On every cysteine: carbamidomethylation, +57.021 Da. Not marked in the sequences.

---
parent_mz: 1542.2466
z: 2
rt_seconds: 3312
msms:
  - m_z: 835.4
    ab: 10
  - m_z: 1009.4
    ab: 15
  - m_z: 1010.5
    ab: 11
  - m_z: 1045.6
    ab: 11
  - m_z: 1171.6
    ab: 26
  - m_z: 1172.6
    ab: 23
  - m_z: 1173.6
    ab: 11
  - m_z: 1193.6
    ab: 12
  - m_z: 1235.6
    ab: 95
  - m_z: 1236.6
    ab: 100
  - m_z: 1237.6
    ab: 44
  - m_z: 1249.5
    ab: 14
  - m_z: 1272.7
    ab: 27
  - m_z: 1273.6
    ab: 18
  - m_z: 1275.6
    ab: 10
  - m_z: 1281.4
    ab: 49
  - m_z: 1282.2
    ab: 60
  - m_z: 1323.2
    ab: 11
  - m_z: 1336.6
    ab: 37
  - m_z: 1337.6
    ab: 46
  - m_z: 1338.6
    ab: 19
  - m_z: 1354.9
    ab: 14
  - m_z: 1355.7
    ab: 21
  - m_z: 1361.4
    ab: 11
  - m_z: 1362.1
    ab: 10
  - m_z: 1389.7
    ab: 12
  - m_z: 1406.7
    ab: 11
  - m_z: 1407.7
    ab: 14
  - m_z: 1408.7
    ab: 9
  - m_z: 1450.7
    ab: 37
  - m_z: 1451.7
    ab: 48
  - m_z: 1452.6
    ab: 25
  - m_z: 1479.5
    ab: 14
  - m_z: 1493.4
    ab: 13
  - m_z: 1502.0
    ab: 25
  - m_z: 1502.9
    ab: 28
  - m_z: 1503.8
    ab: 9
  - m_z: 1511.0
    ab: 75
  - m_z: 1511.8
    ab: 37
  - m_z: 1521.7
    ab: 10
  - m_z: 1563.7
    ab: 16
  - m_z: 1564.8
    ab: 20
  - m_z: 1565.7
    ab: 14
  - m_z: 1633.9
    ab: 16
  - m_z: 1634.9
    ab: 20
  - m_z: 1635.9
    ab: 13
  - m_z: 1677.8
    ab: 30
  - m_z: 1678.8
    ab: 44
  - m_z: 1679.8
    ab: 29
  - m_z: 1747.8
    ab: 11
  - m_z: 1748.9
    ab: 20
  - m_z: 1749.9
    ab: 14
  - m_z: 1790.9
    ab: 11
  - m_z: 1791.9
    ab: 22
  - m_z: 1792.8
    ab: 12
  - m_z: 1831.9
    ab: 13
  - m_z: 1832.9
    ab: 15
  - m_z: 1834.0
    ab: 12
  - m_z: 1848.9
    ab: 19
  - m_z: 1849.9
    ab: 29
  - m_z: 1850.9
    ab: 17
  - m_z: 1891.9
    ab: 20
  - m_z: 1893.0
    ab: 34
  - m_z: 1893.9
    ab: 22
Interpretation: FLDM(ox)PQSPLFTLNLNTPESWM(ox)VESVR (0.90)
PTMs: oxidation on M4 and oxidation on M21
Calculated mass: 3082.4780 Da
Precursor mass error: +0.2 ppm
Share of listed intensity explained: 34%
Cleavages seen: 12 of 25
From protein: UDP-glucose ceramide glucosyltransferase-like 1 (UGGT1, A0A3Q2GVI2)
Residues: 1098-1123
Taxon: Equus caballus
Measured neutral mass: 3082.479 Da
Fragment assignments: 835.4 [b7], 1009.4 [y8], 1010.5 [y8 isotope], 1045.6 [b9], 1235.6 [y10], 1275.6 [b11-H2O], 1281.4 [y22^2], 1336.6 [y11], 1354.9 [y23^2], 1389.7 [b12-NH3], 1406.7 [b12], 1450.7 [y12], 1502.9 [b13-H2O], 1503.8 [b13-H2O isotope], 1563.7 [y13], 1633.9 [b14], 1634.9 [b14 isotope], 1677.8 [y14], 1747.8 [b15], 1790.9 [y15], 1831.9 [b16-NH3], 1832.9 [b16-NH3 isotope], 1848.9 [b16], 1891.9 [y16]

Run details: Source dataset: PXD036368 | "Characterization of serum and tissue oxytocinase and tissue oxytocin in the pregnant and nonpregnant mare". Derived from Equus caballus. Proteins were cut into peptides with trypsin. Mass spectrometer: Orbitrap Fusion. Expect fragment mass errors of up to 0.5 m/z.